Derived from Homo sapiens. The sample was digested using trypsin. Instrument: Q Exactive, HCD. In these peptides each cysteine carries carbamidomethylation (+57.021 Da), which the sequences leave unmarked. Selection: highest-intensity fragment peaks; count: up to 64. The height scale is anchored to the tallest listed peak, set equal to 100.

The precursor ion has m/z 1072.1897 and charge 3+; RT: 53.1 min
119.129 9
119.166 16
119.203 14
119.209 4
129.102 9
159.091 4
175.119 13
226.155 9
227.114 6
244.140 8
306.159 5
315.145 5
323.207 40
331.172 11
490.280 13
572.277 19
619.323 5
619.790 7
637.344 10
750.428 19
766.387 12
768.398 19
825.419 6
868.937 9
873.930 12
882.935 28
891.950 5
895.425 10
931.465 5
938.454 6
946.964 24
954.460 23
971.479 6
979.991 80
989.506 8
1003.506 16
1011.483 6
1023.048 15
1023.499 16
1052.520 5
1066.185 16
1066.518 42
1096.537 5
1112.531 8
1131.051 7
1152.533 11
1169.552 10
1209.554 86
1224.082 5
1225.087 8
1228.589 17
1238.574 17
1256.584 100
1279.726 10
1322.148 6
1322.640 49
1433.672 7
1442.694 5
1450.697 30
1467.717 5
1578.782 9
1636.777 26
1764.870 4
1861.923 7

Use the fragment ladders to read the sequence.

For precursor m/z 1072.1897 and charge 3+: neutral mass 3213.547 Da.

The y-ion series, read from the C-terminus, with a start of 19.018 (water plus a proton):
y1 175.119: +156.101 = R
y2 306.159: +131.040 = M
y4 490.280: +184.121 = a mass that would fit A + L/I
y5 619.323: +129.043 = E
y6 766.387: +147.064 = F
y7 895.425: +129.038 = E
y8 1023.499: +128.074 = Q
y9 1152.533: +129.034 = E
y10 1209.554: +57.021 = G
y11 1322.640: +113.086 = L/I
y13 1636.777: +314.137 = a mass that would fit Q + W
y15 1861.923: +225.146 = a mass that would fit K + P
Last y -> MH+ (whole peptide): 1352.63 = an unread stretch

The b ladder begins at 1.007 (a proton) and is read from the N-terminus:
b2 244.140: +243.133 = a mass that would fit D + K, or R + S
b3 331.172: +87.032 = S
b? 572.277: +241.105 = an unread stretch
b? 768.398: +196.121 = a mass that would fit P + V
b? 825.419: +57.021 = G
b? 954.460: +129.041 = E
b? 1011.483: +57.023 = G
b? 1112.531: +101.048 = T
b? 1169.552: +57.021 = G
b? 1256.584: +87.032 = S
b? 1450.697: +194.113 = tentatively P + P
b? 1578.782: +128.085 = K
b? 1764.870: +186.088 = W

Given the precursor mass, the b ion at 1256.584 and the y ion at 1861.923 break bonds that are 97.05 apart: P
Given the precursor mass, the b ion at 1450.697 and the y ion at 1861.923 break bonds that are 97.06 apart: P
Given the precursor mass, the b ion at 1764.870 and the y ion at 1322.640 break bonds that are 128.05 apart: Q

That gives {243.133}S{241.105}{196.121}GEGTGSPPKWQLGEQEFE{184.121}MR; these steps do not settle the rest. Any L could be I.

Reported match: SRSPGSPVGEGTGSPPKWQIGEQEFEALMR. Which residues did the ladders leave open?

243.133: SR, 243.133 by calculation
241.105: PGS, 241.106 by calculation
196.121: PV, 196.121 by calculation
184.121: AL, 184.121 by calculation
The whole peptide comes to 3213.551 Da, against 3213.547 measured.

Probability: 99%
Identified fragments:
175.119 → y1
306.159 → y2
490.280 → y4
619.323 → y5
766.387 → y6
895.425 → y7
1023.499 → y8
1152.533 → y9
1209.554 → y10
1322.640 → y11
1636.777 → y13
1861.923 → y15
931.465 → y15^2
979.991 → y16^2
1131.051 → y20^2
1224.082 → y22^2
1322.148 → y24^2
1442.694 → y27^2
244.140 → b2
331.172 → b3
572.277 → b6
768.398 → b8
825.419 → b9
954.460 → b10
1011.483 → b11
1112.531 → b12
1169.552 → b13
1256.584 → b14
1450.697 → b16
1578.782 → b17
1764.870 → b18
882.935 → b18^2
946.964 → b19^2
1003.506 → b20^2
1096.537 → b22^2
1225.087 → b24^2
971.479 → y16-NH3^2
227.114 → b2-NH3
1238.574 → b14-H2O
619.790 → b14-H2O^2
1433.672 → b16-NH3
873.930 → b18-H2O^2
938.454 → b19-NH3^2
1228.589 → a14
1066.185 → precursor-H2O^3
1066.518 → precursor-NH3^3
226.155 → internal PK
315.145 → internal WQ
323.207 → internal PPK
637.344 → internal PPKWQ
750.428 → internal PPKWQI
159.091 → imm(W)